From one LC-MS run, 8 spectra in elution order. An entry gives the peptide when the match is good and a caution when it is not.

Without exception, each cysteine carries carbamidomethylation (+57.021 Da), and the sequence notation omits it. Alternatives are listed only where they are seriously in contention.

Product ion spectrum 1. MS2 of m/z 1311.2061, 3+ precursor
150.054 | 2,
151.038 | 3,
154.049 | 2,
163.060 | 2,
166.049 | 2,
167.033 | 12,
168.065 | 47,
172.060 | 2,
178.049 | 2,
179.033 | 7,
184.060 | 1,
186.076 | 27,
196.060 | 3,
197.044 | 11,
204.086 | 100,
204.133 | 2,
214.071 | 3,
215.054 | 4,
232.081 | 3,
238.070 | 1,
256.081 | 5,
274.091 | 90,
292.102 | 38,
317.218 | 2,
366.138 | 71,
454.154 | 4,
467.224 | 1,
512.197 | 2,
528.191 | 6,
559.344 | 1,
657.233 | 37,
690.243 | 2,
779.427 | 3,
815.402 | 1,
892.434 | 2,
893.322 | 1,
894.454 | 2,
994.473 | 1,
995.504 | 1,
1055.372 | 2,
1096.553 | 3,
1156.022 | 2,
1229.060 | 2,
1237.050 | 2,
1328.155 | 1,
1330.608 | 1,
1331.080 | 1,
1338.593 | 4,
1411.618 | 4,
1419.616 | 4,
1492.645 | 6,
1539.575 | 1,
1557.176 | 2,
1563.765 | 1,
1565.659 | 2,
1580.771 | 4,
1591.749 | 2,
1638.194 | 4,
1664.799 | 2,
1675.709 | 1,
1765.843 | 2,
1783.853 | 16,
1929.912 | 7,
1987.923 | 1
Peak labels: 168.065 = HexNAc-2H2O, 186.076 = HexNAc-H2O, 204.086 = HexNAc, 204.133 = y2, 274.091 = NeuAc-H2O, 292.102 = NeuAc, 317.218 = y3, 366.138 = HexHexNAc, 467.224 = b5-H2O, 512.197 = HexHexNAcFuc, 528.191 = Hex2HexNAc, 559.344 = y5, 657.233 = HexHexNAcNeuAc, 779.427 = y7, 892.434 = Y1²⁺, 894.454 = y8, 995.504 = y9, 1096.553 = y10, 1156.022 = Y4²⁺, 1237.050 = Y5²⁺, 1580.771 = Y0, 1783.853 = Y1, 1929.912 = Y1+Fuc
Hits:
1. EAGN[Glycan:HexNAc4Hex5Fuc1NeuAc2]ITTDGYEILGK (highly likely)
Molecular formula: C158H255N23O91
Calculated monoisotopic mass: 3930.6033 Da
Bonds covered: 7 of 14
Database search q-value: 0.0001

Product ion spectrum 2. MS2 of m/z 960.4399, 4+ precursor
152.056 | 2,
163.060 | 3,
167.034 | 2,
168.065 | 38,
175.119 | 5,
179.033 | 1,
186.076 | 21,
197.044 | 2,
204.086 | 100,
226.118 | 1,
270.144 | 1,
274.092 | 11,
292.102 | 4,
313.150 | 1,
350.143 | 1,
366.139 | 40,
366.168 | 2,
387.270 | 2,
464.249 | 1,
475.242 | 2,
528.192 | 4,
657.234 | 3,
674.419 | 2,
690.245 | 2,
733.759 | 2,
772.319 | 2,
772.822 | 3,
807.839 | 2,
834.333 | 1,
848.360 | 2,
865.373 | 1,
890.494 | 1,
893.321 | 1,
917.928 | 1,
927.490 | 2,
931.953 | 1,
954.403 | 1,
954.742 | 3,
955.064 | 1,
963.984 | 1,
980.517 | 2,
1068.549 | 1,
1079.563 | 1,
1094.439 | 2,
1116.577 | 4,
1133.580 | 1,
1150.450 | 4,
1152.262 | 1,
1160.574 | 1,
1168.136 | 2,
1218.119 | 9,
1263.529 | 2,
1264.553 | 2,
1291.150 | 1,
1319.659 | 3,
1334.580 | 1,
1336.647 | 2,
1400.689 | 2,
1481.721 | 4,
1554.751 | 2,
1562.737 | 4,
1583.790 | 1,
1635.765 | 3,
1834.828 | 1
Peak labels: 168.065 = HexNAc-2H2O, 175.119 = y1, 186.076 = HexNAc-H2O, 204.086 = HexNAc, 270.144 = internal APT, 313.150 = internal PTN, 366.139 = HexHexNAc, 387.270 = y3, 528.192 = Hex2HexNAc, 674.419 = y6, 890.494 = y8, 1116.577 = Y0²⁺, 1133.580 = y10, 1218.119 = Y1²⁺, 1291.150 = Y1+Fuc²⁺, 1319.659 = Y2²⁺, 1400.689 = Y3²⁺, 1481.721 = Y4²⁺, 1562.737 = Y5²⁺
Hits:
1. LDAPTNLQFVNETDSTVLVR carrying about 1607 Da of N-glycan of unsettled composition (highly likely)

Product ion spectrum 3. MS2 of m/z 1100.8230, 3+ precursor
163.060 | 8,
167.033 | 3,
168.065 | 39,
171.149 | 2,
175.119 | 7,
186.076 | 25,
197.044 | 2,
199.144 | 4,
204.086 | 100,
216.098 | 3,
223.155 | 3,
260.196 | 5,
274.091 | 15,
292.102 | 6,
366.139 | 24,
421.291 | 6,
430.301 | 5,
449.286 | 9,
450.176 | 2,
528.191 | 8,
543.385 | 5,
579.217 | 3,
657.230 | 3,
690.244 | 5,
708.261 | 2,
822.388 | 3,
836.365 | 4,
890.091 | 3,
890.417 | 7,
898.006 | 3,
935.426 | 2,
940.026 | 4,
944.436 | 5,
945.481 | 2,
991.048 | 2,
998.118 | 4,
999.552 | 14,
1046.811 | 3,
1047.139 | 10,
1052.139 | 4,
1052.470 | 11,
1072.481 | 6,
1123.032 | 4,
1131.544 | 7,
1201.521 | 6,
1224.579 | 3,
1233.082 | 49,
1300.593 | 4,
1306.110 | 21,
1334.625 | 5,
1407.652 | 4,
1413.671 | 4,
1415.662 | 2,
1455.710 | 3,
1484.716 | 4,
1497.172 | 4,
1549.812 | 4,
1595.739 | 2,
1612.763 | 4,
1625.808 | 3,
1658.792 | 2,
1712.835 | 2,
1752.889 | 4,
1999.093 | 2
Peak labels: 168.065 = HexNAc-2H2O, 175.119 = y1, 186.076 = HexNAc-H2O, 204.086 = HexNAc, 216.098 = b2, 366.139 = HexHexNAc, 450.176 = y3, 528.191 = Hex2HexNAc, 579.217 = y4, 690.244 = y5-H2O, 708.261 = y5, 822.388 = Y1³⁺, 890.091 = Y2³⁺, 890.417 = Y2³⁺ isotope, 935.426 = y7, 998.118 = Y4³⁺, 1052.139 = Y5³⁺, 1052.470 = Y5³⁺ isotope, 1072.481 = y8, 1131.544 = Y0²⁺, 1201.521 = y9, 1233.082 = Y1²⁺, 1300.593 = y10, 1306.110 = Y1+Fuc²⁺, 1334.625 = Y2²⁺, 1407.652 = Y2+Fuc²⁺, 1413.671 = y11, 1415.662 = Y3²⁺, 1484.716 = y12, 1595.739 = y13-NH3, 1612.763 = y13
Hits:
1. TNSTFVQALVEHVKEECDR carrying about 1038 Da of N-glycan of unsettled composition (highly likely)

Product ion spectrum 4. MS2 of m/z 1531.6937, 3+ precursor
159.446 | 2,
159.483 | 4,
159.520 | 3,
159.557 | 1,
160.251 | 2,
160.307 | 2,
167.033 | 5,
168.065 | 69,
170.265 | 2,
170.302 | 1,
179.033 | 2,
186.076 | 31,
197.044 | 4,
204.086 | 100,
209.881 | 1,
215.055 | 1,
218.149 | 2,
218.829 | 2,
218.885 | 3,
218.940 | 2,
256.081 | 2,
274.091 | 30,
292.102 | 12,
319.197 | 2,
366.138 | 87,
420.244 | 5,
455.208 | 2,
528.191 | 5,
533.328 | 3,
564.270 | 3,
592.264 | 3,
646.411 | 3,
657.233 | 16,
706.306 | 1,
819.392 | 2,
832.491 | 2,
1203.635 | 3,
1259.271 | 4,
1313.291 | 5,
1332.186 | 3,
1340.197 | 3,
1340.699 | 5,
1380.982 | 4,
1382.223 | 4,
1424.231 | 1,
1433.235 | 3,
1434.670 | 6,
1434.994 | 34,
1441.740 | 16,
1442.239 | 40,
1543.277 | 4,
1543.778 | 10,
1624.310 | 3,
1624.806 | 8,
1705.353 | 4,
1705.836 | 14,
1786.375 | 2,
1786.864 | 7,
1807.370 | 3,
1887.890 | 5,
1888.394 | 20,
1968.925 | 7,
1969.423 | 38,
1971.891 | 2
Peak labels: 168.065 = HexNAc-2H2O, 186.076 = HexNAc-H2O, 204.086 = HexNAc, 218.149 = y2, 274.091 = NeuAc-H2O, 292.102 = NeuAc, 319.197 = y3, 366.138 = HexHexNAc, 420.244 = y4, 455.208 = b4, 528.191 = Hex2HexNAc, 533.328 = y5, 564.270 = a5, 592.264 = b5, 646.411 = y6, 657.233 = HexHexNAcNeuAc, 706.306 = b6, 819.392 = b7, 832.491 = y7, 1203.635 = y10, 1340.197 = Y0²⁺, 1340.699 = Y0²⁺ isotope, 1441.740 = Y1²⁺, 1442.239 = Y1²⁺ isotope, 1543.277 = Y2²⁺, 1543.778 = Y2²⁺ isotope, 1624.310 = Y3²⁺, 1624.806 = Y3²⁺ isotope
Hits:
1. MVSHHN[Glycan:HexNAc4Hex5NeuAc1]LTTGATLINEQWLLTTAK (highly likely)
Molecular formula: C191H310N38O89S
Calculated monoisotopic mass: 4592.0620 Da
Bonds covered: 11 of 23
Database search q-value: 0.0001

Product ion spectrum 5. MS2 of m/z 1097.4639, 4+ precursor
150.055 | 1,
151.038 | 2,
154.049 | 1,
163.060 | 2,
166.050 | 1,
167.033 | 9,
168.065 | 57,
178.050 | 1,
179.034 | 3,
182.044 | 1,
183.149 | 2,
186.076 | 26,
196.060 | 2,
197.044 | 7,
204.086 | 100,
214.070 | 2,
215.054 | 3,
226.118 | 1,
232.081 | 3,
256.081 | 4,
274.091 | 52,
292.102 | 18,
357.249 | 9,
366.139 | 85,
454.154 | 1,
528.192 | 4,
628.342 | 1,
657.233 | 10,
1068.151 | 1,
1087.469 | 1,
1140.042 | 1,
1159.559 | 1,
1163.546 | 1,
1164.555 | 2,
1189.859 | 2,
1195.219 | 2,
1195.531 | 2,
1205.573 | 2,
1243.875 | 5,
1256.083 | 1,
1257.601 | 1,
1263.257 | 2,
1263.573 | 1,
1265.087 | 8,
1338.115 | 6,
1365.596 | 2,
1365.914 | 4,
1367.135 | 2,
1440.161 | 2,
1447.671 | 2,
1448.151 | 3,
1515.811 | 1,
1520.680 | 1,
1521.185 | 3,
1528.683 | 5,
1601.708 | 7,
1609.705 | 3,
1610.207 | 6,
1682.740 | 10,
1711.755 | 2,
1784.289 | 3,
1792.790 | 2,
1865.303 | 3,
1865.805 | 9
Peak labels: no ion series assigned
Hits: unassigned

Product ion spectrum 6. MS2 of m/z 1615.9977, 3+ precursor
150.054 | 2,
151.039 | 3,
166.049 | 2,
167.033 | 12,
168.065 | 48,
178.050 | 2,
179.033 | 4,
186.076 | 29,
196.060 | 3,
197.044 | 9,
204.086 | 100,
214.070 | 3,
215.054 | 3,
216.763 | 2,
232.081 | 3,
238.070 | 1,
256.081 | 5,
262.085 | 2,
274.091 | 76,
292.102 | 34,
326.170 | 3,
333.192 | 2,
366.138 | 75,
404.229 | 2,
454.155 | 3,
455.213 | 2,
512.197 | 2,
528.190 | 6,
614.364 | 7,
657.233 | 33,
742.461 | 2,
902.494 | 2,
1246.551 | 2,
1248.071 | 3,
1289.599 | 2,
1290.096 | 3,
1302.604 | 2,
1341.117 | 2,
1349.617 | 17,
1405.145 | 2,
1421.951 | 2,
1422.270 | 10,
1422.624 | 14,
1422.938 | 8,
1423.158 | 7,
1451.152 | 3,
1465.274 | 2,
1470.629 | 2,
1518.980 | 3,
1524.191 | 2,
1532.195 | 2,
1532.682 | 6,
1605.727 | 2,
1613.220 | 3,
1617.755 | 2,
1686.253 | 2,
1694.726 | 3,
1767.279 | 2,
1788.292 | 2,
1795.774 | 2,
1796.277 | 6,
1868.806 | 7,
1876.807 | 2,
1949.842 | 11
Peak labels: 168.065 = HexNAc-2H2O, 186.076 = HexNAc-H2O, 204.086 = HexNAc, 262.085 = b2, 274.091 = NeuAc-H2O, 292.102 = NeuAc, 326.170 = internal PLD, 333.192 = y2, 366.138 = HexHexNAc, 404.229 = y3, 455.213 = internal PLDE, 512.197 = HexHexNAcFuc, 528.190 = Hex2HexNAc, 614.364 = y5, 657.233 = HexHexNAcNeuAc, 742.461 = y6, 902.494 = y7, 1248.071 = Y0²⁺, 1349.617 = Y1²⁺, 1451.152 = Y2²⁺, 1524.191 = Y2+Fuc²⁺, 1532.195 = Y3²⁺, 1613.220 = Y4²⁺
Hits:
1. TCPLDEFQCN[Glycan:HexNAc4Hex5Fuc1NeuAc2]NTLCKPLAWK (highly likely)
Molecular formula: C198H313N35O98S3
Calculated monoisotopic mass: 4844.9747 Da
Bonds covered: 6 of 19
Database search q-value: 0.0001

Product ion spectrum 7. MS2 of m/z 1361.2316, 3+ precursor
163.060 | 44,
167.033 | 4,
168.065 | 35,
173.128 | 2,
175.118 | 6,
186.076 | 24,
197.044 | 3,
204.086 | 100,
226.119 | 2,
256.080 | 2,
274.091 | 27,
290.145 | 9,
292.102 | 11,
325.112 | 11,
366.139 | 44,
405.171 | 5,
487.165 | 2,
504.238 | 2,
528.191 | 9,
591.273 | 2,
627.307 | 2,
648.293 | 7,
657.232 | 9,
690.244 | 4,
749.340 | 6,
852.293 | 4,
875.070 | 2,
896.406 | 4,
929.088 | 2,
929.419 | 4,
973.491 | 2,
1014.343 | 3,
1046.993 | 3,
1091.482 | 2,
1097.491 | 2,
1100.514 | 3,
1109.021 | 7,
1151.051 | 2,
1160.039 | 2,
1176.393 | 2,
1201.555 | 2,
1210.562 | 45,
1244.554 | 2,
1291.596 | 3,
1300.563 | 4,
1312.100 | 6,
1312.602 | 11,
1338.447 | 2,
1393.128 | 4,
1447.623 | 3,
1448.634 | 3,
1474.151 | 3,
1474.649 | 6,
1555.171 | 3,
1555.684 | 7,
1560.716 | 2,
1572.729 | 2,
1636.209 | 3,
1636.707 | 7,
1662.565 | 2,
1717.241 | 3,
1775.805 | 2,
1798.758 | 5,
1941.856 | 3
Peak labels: 168.065 = HexNAc-2H2O, 173.128 = a2, 175.118 = y1, 186.076 = HexNAc-H2O, 204.086 = HexNAc, 290.145 = y2, 366.139 = HexHexNAc, 405.171 = y3, 504.238 = y4, 528.191 = Hex2HexNAc, 591.273 = y5, 627.307 = b8-H2O, 648.293 = y6, 749.340 = y7, 875.070 = Y2³⁺, 896.406 = y8, 929.088 = Y3³⁺, 929.419 = Y3³⁺ isotope, 973.491 = b11, 1097.491 = y10, 1109.021 = Y0²⁺, 1210.562 = Y1²⁺, 1244.554 = y11, 1312.100 = Y2²⁺, 1312.602 = Y2²⁺ isotope, 1393.128 = Y3²⁺, 1474.151 = Y4²⁺, 1474.649 = Y4²⁺ isotope, 1555.171 = Y5²⁺, 1555.684 = y14-NH3, 1572.729 = y14
Hits:
1. SLGSGGSVSQLFSNFTGSVDDR, glycosylated (about 1865 Da of glycan, composition uncertain) (highly likely)

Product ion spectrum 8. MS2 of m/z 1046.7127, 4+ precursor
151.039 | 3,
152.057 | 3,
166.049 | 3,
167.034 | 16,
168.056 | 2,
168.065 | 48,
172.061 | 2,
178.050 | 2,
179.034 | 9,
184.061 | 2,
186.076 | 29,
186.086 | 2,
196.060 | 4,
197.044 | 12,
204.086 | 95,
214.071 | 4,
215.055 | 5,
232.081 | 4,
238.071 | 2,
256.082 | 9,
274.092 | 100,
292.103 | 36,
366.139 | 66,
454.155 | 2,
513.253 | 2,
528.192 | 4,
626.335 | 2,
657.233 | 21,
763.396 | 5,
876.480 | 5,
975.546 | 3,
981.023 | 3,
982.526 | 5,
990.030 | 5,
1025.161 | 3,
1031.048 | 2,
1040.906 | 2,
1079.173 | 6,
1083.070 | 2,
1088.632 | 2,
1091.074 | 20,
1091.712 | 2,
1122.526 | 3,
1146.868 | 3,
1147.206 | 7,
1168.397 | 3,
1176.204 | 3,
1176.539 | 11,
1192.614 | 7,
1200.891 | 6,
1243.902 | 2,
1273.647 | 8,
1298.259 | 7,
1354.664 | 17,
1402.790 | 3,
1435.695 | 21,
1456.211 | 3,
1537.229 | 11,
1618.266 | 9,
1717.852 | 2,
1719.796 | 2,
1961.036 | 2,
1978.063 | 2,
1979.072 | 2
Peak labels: 168.065 = HexNAc-2H2O, 186.076 = HexNAc-H2O, 204.086 = HexNAc, 274.092 = NeuAc-H2O, 292.103 = NeuAc, 366.139 = HexHexNAc, 513.253 = y4, 528.192 = Hex2HexNAc, 626.335 = y5, 657.233 = HexHexNAcNeuAc, 763.396 = y6, 876.480 = y7, 975.546 = y8, 1088.632 = y9, 1091.074 = Y1²⁺, 1192.614 = Y2²⁺, 1273.647 = Y3²⁺, 1354.664 = Y4²⁺, 1402.790 = y12, 1435.695 = Y5²⁺, 1978.063 = Y0, 1979.072 = Y0 isotope
Hits:
1. NSFN[Glycan:HexNAc4Hex5NeuAc2]ISNLLVLHLSHNR picked at isotope +1 (highly likely)
Molecular formula: C171H276N34O86
Calculated monoisotopic mass: 4181.8269 Da
Bonds covered: 7 of 16
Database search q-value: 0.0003

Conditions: Proteins were proteolysed with trypsin. Fragmentation by HCD.